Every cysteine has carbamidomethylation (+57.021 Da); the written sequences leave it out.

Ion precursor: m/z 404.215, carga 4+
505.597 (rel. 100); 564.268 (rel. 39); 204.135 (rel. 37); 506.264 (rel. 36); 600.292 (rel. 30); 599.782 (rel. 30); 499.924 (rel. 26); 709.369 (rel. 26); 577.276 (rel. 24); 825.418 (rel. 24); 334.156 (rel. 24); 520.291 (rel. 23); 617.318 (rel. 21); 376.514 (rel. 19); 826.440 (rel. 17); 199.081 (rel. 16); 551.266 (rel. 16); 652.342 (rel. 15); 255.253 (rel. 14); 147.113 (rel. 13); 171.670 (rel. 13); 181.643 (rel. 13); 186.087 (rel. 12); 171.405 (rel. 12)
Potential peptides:
* VPNDHLLAHNDALGK (high)
PTMs: none | Formula: C70H112N22O22 | Theoretical neutral mass: 1612.8322 Da | Matched intensity: 48% | Bond coverage: 7 of 14 | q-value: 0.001 | From protein: Acyl-CoA dehydrogenase (mmgC5, A0A0D8FRJ7) | Location: 228-242 | Organism: Ferrimicrobium acidiphilum | Observed mass: 1612.831 Da
Labelled peaks: {"147.113": "y1", "204.135": "y2", "505.597": "y14+++", "577.276": "int(PNDHL)", "600.292": "y6-NH3", "617.318": "y6", "652.342": "y12++", "709.369": "y13++", "825.418": "y8"}

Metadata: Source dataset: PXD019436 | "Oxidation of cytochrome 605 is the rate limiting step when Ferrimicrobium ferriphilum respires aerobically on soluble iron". The analysed material came from Ferrimicrobium acidiphilum DSM 19497. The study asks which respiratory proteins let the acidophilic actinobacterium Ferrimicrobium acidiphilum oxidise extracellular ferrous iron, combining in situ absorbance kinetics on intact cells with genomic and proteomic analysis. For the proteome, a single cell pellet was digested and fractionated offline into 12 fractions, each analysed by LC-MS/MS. Experimental condition: strain: DSM 19497; material: cells. enzyme=trypsin. Fragmentation: HCD; instrument: Orbitrap Fusion.